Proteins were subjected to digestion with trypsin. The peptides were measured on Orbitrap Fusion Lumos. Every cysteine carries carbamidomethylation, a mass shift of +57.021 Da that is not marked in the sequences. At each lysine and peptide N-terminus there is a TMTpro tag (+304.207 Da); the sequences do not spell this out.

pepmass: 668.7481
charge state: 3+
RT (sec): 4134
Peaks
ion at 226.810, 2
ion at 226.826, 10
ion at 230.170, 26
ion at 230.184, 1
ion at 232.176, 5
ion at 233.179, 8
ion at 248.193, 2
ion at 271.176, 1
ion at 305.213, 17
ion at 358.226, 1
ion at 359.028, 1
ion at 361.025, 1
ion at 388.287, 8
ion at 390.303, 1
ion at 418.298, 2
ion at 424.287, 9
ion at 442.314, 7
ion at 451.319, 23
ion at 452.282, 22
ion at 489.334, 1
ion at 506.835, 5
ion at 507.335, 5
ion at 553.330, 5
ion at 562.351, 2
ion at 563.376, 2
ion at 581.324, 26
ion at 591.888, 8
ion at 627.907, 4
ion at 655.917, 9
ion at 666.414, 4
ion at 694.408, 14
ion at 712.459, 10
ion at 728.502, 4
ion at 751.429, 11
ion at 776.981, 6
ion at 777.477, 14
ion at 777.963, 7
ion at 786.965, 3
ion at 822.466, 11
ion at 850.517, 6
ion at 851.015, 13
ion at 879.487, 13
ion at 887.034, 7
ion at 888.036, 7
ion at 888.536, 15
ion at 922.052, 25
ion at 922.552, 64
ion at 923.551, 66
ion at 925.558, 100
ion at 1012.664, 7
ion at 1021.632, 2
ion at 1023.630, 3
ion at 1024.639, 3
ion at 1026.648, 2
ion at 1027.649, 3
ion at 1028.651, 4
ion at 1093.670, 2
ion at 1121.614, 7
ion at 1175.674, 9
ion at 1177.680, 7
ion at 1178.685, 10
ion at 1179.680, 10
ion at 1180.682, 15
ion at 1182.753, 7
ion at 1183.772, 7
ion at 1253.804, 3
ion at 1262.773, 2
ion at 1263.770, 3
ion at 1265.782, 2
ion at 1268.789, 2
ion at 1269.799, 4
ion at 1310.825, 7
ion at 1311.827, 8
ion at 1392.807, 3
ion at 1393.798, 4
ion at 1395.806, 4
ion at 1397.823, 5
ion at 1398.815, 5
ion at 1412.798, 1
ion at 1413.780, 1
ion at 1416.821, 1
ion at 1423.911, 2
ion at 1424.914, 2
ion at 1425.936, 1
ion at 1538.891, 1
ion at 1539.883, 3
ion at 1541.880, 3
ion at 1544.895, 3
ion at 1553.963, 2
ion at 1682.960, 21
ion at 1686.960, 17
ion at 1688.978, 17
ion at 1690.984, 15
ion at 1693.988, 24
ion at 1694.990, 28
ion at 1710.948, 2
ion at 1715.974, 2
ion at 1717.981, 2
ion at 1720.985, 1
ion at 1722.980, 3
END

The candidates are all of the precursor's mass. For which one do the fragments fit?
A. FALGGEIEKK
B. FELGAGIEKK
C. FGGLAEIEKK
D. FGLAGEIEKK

B - FELGAGIEKK.

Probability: 0.99
Assignments: 305.213 (tag ion), 424.287 (a1), 442.314 (y2^2+), 451.319 (y1), 452.282 (b1), 506.835 (y3^2+), 507.335 (y3^2+ iso1), 553.330 (a2), 563.376 (y4^2+), 581.324 (b2), 591.888 (y5^2+), 655.917 (y7^2+), 666.414 (a3), 694.408 (b3), 712.459 (y8^2+), 751.429 (b4), 776.981 (y9^2+), 822.466 (b5), 879.487 (b6), 1012.664 (y3), 1121.614 (b8), 1253.804 (y6), 1310.825 (y7), 1311.827 (y7 iso1), 1423.911 (y8), 1424.914 (y8 iso1)